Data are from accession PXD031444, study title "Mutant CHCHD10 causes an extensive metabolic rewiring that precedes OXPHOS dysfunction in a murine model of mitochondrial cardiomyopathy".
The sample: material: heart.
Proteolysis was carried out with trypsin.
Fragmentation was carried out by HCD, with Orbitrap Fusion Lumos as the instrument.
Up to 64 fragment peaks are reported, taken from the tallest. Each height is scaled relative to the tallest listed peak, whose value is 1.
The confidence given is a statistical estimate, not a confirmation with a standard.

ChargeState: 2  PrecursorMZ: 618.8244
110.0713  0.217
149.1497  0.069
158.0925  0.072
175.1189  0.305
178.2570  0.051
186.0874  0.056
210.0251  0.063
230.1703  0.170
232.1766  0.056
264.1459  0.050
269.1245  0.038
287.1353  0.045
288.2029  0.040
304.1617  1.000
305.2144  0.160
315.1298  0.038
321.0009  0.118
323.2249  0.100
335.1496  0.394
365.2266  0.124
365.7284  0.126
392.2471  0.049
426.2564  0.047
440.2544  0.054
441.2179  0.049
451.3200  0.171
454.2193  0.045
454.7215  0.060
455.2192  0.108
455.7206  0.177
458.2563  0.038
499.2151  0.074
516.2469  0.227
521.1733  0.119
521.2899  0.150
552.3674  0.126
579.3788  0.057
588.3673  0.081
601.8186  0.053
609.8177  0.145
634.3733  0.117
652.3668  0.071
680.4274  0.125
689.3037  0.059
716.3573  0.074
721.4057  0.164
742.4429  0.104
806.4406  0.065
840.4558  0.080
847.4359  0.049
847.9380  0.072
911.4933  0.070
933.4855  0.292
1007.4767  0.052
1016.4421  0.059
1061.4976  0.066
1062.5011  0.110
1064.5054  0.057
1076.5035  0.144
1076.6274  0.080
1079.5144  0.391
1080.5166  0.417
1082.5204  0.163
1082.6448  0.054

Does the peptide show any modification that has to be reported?
Yes, specifically a TMTpro tag on the N-terminus.

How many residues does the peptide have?
The peptide has 8 residues.

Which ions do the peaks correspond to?
y1-17: 158.0925
y1: 175.1189
y2-17: 287.1353
y2: 304.1617
intact tag: 305.2144
b1: 392.2471
y4-17: 499.2151
y4: 516.2469
b2: 521.2899
precursor-18^2+: 609.8177
b3: 634.3733
y6: 716.3573
b4: 721.4057
b6: 933.4855

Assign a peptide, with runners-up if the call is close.
1) [+304.2071]-SEISPDER, probability 99%